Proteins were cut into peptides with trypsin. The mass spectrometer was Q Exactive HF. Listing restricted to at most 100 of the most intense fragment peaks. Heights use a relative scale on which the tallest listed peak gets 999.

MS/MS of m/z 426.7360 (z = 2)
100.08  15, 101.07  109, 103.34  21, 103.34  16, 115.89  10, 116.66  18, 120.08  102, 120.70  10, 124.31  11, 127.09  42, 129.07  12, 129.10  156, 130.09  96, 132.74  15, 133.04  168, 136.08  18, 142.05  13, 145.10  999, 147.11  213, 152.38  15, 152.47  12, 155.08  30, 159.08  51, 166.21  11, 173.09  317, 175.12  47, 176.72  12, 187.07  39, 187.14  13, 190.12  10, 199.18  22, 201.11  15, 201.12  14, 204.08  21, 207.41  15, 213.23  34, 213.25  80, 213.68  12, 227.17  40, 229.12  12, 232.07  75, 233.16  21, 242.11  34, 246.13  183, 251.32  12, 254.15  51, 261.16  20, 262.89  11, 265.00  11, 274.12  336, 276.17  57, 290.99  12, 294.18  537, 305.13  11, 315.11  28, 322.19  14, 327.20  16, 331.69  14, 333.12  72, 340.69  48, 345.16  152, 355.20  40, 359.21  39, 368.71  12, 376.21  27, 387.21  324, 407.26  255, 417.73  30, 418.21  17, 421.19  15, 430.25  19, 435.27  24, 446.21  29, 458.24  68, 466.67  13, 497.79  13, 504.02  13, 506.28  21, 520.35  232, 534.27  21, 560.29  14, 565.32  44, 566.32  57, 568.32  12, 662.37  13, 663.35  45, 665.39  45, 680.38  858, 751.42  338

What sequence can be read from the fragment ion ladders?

Precursor neutral mass is 851.457 Da (m/z 426.7360, charge state 2+).

Here is the y series, read from the C-terminus and starting from water plus a proton (19.018):
y1 147.11: +128.09 = K
y2 294.18: +147.07 = F
y3 407.26: +113.08 = L/I
y4 520.35: +113.09 = L/I
y5 680.38: +160.03 = C(+57.02)
y6 751.42: +71.04 = A
The whole peptide (MH+) lies 101.04 above the last y ion, matching T

b-ion series, N-terminus onward, starting at 1.007 (a proton):
b2 173.09: +172.08 = a gap consistent with A + T
b3 333.12: +160.03 = C(+57.02)
b4 446.21: +113.09 = L/I
Subtract the last b ion from the whole peptide (MH+, less water): 388.24 = an unassigned stretch

The sequence assigned to this spectrum is TAC(+57.02)LIFK, and its computed mass is 851.458 Da. The ladders do not distinguish L from I.

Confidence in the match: 0.99
Assigned peaks: 120.08 (imm F), 129.10 (y1-H2O), 130.09 (y1-NH3), 133.04 (imm C(cam)), 145.10 (a2), 147.11 (y1), 155.08 (b2-H2O), 173.09 (b2), 199.18 (int. LI-CO), 204.08 (int. AC(+57.02)-CO), 227.17 (int. LI), 232.07 (int. AC(+57.02)), 233.16 (int. IF-CO), 246.13 (int. C(+57.02)L-CO), 261.16 (int. IF), 274.12 (int. C(+57.02)L), 276.17 (y2-H2O), 294.18 (y2), 305.13 (a3), 315.11 (b3-H2O), 333.12 (b3), 340.69 (y5(2+)), 345.16 (int. AC(+57.02)L), 376.21 (y6(2+)), 387.21 (int. C(+57.02)LI), 407.26 (y3), 417.73 (parent-H2O(2+)), 418.21 (a4), 446.21 (b4), 458.24 (int. AC(+57.02)LI), 520.35 (y4), 534.27 (int. C(+57.02)LIF), 663.35 (y5-NH3), 680.38 (y5), 751.42 (y6)